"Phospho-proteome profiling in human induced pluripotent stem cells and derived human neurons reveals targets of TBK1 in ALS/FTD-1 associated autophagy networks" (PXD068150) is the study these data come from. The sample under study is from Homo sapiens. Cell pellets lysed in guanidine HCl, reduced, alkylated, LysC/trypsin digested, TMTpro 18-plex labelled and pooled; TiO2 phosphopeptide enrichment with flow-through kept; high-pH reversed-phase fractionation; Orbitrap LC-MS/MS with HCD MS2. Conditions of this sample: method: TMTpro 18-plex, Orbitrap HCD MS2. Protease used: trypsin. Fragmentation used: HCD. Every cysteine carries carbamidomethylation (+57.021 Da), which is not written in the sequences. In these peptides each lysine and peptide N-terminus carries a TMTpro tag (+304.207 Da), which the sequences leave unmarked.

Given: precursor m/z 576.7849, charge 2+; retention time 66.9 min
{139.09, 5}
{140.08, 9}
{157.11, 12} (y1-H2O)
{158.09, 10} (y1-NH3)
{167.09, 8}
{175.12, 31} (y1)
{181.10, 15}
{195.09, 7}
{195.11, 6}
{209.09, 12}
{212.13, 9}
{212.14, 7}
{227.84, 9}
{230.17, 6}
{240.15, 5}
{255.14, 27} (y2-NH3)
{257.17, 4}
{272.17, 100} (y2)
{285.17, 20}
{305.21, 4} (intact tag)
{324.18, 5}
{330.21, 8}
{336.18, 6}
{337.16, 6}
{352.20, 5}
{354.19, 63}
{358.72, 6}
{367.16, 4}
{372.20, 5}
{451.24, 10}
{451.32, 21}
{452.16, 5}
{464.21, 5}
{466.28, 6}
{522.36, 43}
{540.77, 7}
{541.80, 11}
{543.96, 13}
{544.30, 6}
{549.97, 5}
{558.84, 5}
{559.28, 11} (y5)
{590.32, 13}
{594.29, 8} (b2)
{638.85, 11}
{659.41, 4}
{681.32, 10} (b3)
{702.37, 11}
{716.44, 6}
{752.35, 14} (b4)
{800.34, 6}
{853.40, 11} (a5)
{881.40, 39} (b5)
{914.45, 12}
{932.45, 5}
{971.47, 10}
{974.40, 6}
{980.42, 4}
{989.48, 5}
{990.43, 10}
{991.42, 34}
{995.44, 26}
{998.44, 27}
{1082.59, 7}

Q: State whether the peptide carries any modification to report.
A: Nope.

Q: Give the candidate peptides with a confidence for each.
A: CESAEPR
Reliability: 98%
Not ruled out: none

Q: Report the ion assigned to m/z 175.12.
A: m/z 175.12 is labelled y1, which refers to the last residue (R), charge 1+.

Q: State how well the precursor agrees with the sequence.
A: Error -1.1 ppm vs. calculated m/z 576.7856.